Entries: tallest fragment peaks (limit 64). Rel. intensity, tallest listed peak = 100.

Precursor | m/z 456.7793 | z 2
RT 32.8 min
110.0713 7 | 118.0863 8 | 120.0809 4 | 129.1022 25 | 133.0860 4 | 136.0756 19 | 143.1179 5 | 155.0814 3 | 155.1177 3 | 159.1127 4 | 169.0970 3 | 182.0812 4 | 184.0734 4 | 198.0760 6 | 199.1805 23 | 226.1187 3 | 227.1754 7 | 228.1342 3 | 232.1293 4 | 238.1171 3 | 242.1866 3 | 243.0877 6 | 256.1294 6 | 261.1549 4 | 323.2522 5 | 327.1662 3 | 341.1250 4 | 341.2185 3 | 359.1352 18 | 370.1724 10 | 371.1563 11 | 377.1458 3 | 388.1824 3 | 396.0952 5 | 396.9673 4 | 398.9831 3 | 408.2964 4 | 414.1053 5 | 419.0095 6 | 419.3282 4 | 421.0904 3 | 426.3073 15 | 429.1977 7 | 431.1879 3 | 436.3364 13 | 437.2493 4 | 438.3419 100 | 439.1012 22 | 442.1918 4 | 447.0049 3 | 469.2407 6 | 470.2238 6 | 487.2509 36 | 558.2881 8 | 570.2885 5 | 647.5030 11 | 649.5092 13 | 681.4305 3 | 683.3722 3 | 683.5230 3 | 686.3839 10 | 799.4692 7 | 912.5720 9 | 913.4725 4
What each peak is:
487.25,y5
199.18,a2
426.31,b4
370.17,int. PGTN
686.38,y7
118.09,y1
558.29,y6
799.47,y8
227.18,b2
256.13,int. PGT
469.24,y5-H2O
470.22,y5-NH3
232.13,y2
408.30,b4-H2O
341.22,b7^2
238.12,int. PGT-H2O
327.17,int. APGT
226.12,int. APG
681.43,b7
Ranked matches:
- ILKAPGTNV (confidence 99%)
Calculated mass: 911.5440 Da
Intensity explained: 30%
Bonds covered: 6 of 8
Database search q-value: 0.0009
From protein: E3 SUMO-protein ligase RanBP2 (RANBP2, P49792)
Location: 1304-1312
Measured neutral mass: 911.544 Da
Order not shown by the fragments: P5-T7

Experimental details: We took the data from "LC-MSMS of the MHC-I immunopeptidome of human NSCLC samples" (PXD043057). Origin (species): Homo sapiens. Experimental condition: material: lung tumor tissue; clinical group: non-small cell lung carcinoma; extract: MHC class I immunoprecipitation (W6/32), eluted peptides. Undigested sample; no protease applied. The instrument in this experiment was orbitrap.